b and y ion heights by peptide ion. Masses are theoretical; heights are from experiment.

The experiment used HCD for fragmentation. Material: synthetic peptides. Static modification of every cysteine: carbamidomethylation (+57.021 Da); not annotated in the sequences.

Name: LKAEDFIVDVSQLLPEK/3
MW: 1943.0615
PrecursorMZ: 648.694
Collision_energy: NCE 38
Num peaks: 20
147.113 12 y1
187.108 14 y3 2+
242.186 5 b2
276.155 9 y2
313.223 2 b3
373.208 100 y3
442.266 7 b4
486.292 23 y4
516.274 3 b9 2+
557.293 8 b5
599.376 8 y5
704.361 27 b6
727.435 5 y6
814.467 17 y7
817.445 22 b7
913.535 3 y8
916.514 5 b8
1028.562 8 y9
1031.541 14 b9
1127.631 3 y10

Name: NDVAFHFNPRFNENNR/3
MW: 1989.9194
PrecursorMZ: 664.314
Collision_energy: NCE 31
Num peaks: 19
175.119 6 y1
230.077 79 b2
329.146 48 b3
400.183 13 b4
403.205 6 y3
523.760 13 y8 2+
532.247 2 y4
547.251 2 b5
580.781 16 y9 2+
646.290 3 y5
654.316 49 y10 2+
684.310 3 b6
722.845 68 y11 2+
793.359 4 y6
796.379 62 y12 2+
831.898 100 y13 2+
881.432 22 y14 2+
938.945 5 y15 2+
945.421 2 b8

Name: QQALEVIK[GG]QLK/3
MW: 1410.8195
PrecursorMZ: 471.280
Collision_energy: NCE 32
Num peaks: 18
147.113 24 y1
257.124 11 b2
260.197 13 y2
315.700 3 y4 2+
328.162 12 b3
372.242 21 y5 2+
388.255 24 y3
421.777 6 y6 2+
441.246 11 b4
486.298 2 y7 2+
542.840 2 y8 2+
570.288 24 b5
630.393 100 y4
669.357 9 b6
743.477 48 y5
782.441 2 b7
842.546 16 y6
971.588 8 y7

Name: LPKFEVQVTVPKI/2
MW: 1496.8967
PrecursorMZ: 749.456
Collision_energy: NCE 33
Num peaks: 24
211.144 9 b2
260.197 17 y2
339.239 13 b3
357.250 100 y3
421.742 2 b7 2+
456.318 6 y4
486.307 8 b4
521.800 3 b9 2+
557.366 4 y5
615.350 7 b5
644.387 11 y11 2+
683.908 4 b12 2+
692.914 31 y12 2+
714.419 8 b6
784.493 5 y7
842.477 8 b7
883.561 6 y8
941.545 8 b8
1012.604 8 y9
1042.593 9 b9
1141.662 22 b10
1159.672 15 y10
1287.767 8 y11
1384.820 1 y12

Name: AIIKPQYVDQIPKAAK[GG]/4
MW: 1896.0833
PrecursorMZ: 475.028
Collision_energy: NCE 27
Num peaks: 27
185.128 41 b2
261.156 11 y1
298.213 2 b3
314.692 12 y5 2+
326.213 1 b6 2+
332.193 4 y2
371.235 2 y6 2+
403.230 6 y3
407.745 2 b7 2+
457.279 2 b8 2+
491.268 7 y12 3+
514.792 3 b9 2+
531.325 2 y4
571.661 11 y14 3+
609.356 2 y15 3+
628.378 100 y5
651.419 10 b6
736.399 40 y12 2+
741.462 8 y6
814.482 11 b7
869.520 2 y7
913.551 2 b8
984.547 6 y8
1028.578 3 b9
1083.616 2 y9
1156.636 3 b10
1246.679 2 y10

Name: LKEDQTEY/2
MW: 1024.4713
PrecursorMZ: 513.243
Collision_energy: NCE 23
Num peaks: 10
182.081 100 y1
242.186 16 b2
311.124 11 y2
412.171 11 y3
422.706 53 b7 2+
614.314 16 b5
715.362 21 b6
784.300 5 y6
844.405 89 b7
912.395 5 y7

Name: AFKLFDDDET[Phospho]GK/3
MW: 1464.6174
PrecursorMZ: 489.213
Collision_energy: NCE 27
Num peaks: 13
147.113 47 y1
204.134 29 y2
219.113 65 b2
460.292 27 b4
514.191 26 y4
607.360 36 b5
624.263 100 y10 2+
629.218 67 y5
697.797 74 y11 2+
722.387 24 b6
744.245 69 y6
859.272 39 y7
1006.340 23 y8

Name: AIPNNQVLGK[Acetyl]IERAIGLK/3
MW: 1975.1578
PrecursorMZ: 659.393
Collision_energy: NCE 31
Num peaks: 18
147.113 7 y1
185.128 7 b2
260.197 1 y2
317.218 6 y3
563.851 13 y10 2+
620.393 23 y11 2+
657.441 1 y6
669.927 20 y12 2+
733.956 13 y13 2+
773.939 1 b14 2+
786.483 3 y7
790.978 29 y14 2+
847.999 39 y15 2+
896.526 100 y16 2+
899.567 3 y8
1077.605 1 b10
1126.694 7 y10
1239.778 6 y11

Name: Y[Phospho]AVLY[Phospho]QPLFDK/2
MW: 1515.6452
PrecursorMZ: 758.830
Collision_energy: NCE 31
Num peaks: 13
147.113 25 y1
262.140 14 y2
315.074 77 b2
409.208 30 y3
414.142 58 b3
527.227 17 b4
552.262 17 y8 2+
601.797 8 y9 2+
619.345 82 y5
747.404 16 y6
990.433 95 y7
1103.517 100 y8
1202.586 15 y9

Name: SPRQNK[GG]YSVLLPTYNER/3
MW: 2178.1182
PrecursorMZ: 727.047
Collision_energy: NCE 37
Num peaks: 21
175.119 19 y1
185.092 2 b2
304.162 4 y2
341.193 5 b3
390.188 6 y6 2+
413.220 5 b6 2+
418.204 3 y3
469.252 3 b4
538.268 5 b8 2+
581.268 9 y4
583.295 13 b5
682.315 14 y5
779.368 100 y6
825.433 8 b6
892.452 22 y7
988.496 7 b7
1005.536 20 y8
1075.528 4 b8
1104.605 3 y9
1191.637 5 y10
1354.700 3 y11

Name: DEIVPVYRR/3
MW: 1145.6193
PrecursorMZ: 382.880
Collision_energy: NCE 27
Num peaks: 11
175.119 6 y1
245.077 17 b2
297.180 1 y4 2+
345.706 100 y5 2+
358.161 1 b3
395.240 55 y6 2+
451.782 54 y7 2+
494.283 2 y3
516.303 6 y8 2+
593.352 1 y4
690.405 9 y5

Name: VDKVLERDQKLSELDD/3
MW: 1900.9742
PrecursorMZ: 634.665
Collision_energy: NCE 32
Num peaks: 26
134.045 48 y1
215.103 34 b2
249.072 96 y2
343.198 27 b3
362.156 17 y3
442.266 39 b4
478.264 9 b8 2+
491.198 4 y4
542.293 8 b9 2+
555.350 6 b5
578.230 7 y5
606.341 17 b10 2+
662.883 29 b11 2+
674.323 16 y11 2+
706.399 18 b12 2+
730.865 70 y12 2+
770.920 47 b13 2+
780.399 100 y13 2+
827.462 35 b14 2+
844.447 62 y14 2+
884.976 20 b15 2+
901.960 58 y15 2+
947.468 6 y8
955.521 6 b8
1083.579 5 b9
1211.674 3 b10

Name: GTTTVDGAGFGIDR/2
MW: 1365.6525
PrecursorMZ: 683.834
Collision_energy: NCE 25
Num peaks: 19
159.076 3 b2
175.119 5 y1
290.146 9 y2
361.172 8 b4
403.230 2 y3
460.251 20 y4
554.275 2 y11 2+
575.267 3 b6
604.799 6 y12 2+
607.320 9 y5
664.341 37 y6
703.326 3 b8
735.378 11 y7
760.347 2 b9
792.400 44 y8
907.427 100 y9
1006.495 30 y10
1107.543 11 y11
1208.591 2 y12

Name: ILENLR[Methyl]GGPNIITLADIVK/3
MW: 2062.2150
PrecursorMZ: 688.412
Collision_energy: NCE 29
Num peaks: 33
147.113 5 y1
227.175 30 b2
246.181 8 y2
356.218 4 b3
359.265 6 y3
380.234 2 y7 2+
434.256 2 b8 2+
436.776 2 y8 2+
470.261 3 b4
474.292 5 y4
539.804 48 b10 2+
545.329 18 y5
583.345 4 b5
596.346 34 b11 2+
598.866 2 y11 2+
627.377 2 y12 2+
652.888 2 b12 2+
658.413 22 y6
703.412 5 b13 2+
740.946 7 y14 2+
753.462 3 b6
759.461 93 y7
797.488 5 y15 2+
854.509 25 y16 2+
867.505 9 b8
872.545 48 y8
919.031 100 y17 2+
975.573 35 y18 2+
985.629 5 y9
1078.600 27 b10
1099.672 2 y10
1191.684 18 b11
1304.769 2 b12